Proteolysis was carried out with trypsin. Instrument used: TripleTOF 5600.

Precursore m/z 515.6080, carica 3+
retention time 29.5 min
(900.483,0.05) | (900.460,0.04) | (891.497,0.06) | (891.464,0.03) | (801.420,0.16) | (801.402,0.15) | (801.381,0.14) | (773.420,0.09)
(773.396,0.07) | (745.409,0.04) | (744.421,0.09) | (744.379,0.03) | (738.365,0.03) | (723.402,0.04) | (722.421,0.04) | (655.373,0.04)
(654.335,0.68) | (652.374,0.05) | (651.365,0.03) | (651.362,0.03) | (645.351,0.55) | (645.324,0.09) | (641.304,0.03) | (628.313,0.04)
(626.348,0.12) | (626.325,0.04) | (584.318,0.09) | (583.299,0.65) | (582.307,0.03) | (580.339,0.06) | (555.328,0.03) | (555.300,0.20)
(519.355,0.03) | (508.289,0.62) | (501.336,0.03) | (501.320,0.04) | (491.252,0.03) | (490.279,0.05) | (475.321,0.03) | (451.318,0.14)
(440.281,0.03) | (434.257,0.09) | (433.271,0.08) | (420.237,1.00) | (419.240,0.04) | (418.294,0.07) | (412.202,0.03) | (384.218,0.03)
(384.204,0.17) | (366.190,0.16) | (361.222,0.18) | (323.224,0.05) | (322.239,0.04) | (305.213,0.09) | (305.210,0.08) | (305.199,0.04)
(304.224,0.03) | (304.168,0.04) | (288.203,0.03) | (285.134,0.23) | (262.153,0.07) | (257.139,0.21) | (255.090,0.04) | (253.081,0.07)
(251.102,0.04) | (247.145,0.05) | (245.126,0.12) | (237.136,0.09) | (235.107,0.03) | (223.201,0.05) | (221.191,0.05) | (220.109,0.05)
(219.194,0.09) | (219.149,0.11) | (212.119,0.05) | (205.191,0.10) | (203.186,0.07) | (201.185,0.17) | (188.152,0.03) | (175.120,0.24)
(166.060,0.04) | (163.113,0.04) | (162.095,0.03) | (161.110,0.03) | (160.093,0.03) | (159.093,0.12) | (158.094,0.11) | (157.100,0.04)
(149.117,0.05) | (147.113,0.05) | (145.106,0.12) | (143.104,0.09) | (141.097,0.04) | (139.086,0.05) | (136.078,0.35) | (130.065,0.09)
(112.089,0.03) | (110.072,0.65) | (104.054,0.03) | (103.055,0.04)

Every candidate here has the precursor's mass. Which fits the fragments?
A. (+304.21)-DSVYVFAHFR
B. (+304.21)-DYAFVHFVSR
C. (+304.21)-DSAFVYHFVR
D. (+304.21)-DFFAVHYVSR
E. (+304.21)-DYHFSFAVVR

B, i.e. (+304.21)-DYAFVHFVSR.

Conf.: 99%
Peak annotations:
- 110.072: imm H
- 136.078: imm Y
- 158.094: y1-NH3
- 175.120: y1
- 219.149: int(FV-CO)
- 237.136: int(VH)
- 245.126: y2-NH3
- 247.145: int(FV)
- 257.139: int(HF-CO)
- 262.153: y2
- 285.134: int(HF)
- 305.213: whole tag
- 361.222: y3
- 384.204: int(FVH)
- 420.237: b1
- 490.279: y4-H2O
- 508.289: y4
- 583.299: b2
- 626.348: a3
- 628.313: y5-NH3
- 645.351: y5
- 654.335: b3
- 744.421: y6
- 773.420: a4
- 801.402: b4
- 891.497: y7
- 900.483: b5